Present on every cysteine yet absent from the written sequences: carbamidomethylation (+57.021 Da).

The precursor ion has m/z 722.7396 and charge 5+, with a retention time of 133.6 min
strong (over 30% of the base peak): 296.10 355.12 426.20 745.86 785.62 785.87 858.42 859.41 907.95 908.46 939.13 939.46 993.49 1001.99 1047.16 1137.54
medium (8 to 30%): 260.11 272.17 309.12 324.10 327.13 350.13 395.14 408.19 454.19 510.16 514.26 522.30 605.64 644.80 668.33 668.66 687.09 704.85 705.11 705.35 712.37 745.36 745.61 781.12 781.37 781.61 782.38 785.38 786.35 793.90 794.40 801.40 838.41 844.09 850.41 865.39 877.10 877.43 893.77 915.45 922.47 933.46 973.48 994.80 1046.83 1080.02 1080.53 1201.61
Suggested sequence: EAGDVCYADVQKDGVGMVEYLRKEDMEYALR
Confidence in the match: near certain
Mods: only the fixed ones
Elemental formula: C154H241N41O53S3
Calculated monoisotopic mass: 3608.6586 Da
Precursor mass error: +0.8 ppm
Matched intensity: 65%
Taxon: Homo sapiens
Assignments: 522.30 -> y4, 782.38 -> y6, 712.37 -> y11^2, 793.90 -> y12^2, 858.42 -> y13^2, 907.95 -> y14^2, 605.64 -> y14^3, 973.48 -> y15^2, 1001.99 -> y16^2, 668.33 -> y16^3, 1080.02 -> y18^2, 1137.54 -> y19^2, 1201.61 -> y20^2, 801.40 -> y20^3, 844.09 -> y21^3, 877.10 -> y22^3, 915.45 -> y23^3, 939.13 -> y24^3, 993.49 -> y25^3, 1046.83 -> y26^3, 785.38 -> y12-17^2, 355.12 -> b4-18, 454.19 -> b5-18, 260.11 -> internal-VC, 296.10 -> internal-CY-28, 324.10 -> internal-CY, 350.13 -> internal-YAD, 395.14 -> internal-CYA, 510.16 -> internal-CYAD, 668.66 -> y16^3 isotope, 794.40 -> y12^2 isotope, 877.43 -> y22^3 isotope, 908.46 -> y14^2 isotope, 939.46 -> y24^3 isotope, 1047.16 -> y26^3 isotope, 1080.53 -> y18^2 isotope

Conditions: Species in the dataset: Homo sapiens and Mus musculus. Proteins were digested with trypsin. Note that the instrument was Q Exactive.